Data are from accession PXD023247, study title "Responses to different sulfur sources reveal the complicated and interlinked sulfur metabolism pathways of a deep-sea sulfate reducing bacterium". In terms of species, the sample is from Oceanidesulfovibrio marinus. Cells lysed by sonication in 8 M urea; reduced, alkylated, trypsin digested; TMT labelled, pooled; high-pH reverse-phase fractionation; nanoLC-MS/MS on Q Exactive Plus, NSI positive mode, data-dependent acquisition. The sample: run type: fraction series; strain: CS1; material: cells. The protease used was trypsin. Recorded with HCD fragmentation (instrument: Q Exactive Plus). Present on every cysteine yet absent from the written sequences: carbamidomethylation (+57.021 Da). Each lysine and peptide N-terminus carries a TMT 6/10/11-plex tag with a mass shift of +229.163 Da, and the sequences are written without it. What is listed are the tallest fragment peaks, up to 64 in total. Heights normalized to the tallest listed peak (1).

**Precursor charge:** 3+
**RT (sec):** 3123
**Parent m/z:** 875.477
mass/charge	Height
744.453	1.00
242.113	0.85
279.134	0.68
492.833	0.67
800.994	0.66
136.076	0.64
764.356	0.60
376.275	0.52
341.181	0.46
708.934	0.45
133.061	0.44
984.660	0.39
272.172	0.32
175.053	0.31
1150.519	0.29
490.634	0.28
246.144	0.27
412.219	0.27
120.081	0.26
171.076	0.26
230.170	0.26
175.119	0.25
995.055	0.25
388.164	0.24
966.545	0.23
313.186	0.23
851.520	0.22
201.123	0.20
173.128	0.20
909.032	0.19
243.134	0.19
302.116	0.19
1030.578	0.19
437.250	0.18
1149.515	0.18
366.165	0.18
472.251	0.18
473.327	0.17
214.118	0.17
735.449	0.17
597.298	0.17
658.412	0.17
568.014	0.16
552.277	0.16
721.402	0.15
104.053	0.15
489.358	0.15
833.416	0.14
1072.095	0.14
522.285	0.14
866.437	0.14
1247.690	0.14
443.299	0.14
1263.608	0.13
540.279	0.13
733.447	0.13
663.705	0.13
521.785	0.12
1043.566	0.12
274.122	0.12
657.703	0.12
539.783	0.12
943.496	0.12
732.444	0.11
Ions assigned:
133.06: y1 +N
246.14: y2 +L
443.30: b4^2+
984.66: b5 +V
492.83: b5^2+
658.41: b8^2+ +PSF
708.93: b9^2+ +T
744.45: b10^2+ +A
800.99: b11^2+ +L
851.52: b12^2+ +T
909.03: b13^2+ +D
966.55: b14^2+ +D
995.06: b15^2+ +G
1030.58: b16^2+ +A
735.45: b10-H2O^2+
1072.10: b17-H2O^2+
104.05: Imm-M
120.08: Imm-F
230.17: whole tag
Possible identities:
1. KGQLVPSFTALTDDGATMSLN [99%]
Elemental formula: C109[13C]8H192N26[15N]2O37S | Calculated mass: 2623.3933 Da | Bonds covered: 13 of 20 | From protein: Formate dehydrogenase-N subunit alpha (fdnG, A0ABX6NIA5) | Location: 700-720 | Protein's organism: Oceanidesulfovibrio marinus | Precursor neutral mass: 2623.409 Da | Residues whose order the peaks leave open: K1-L4, P6-F8, T17-S19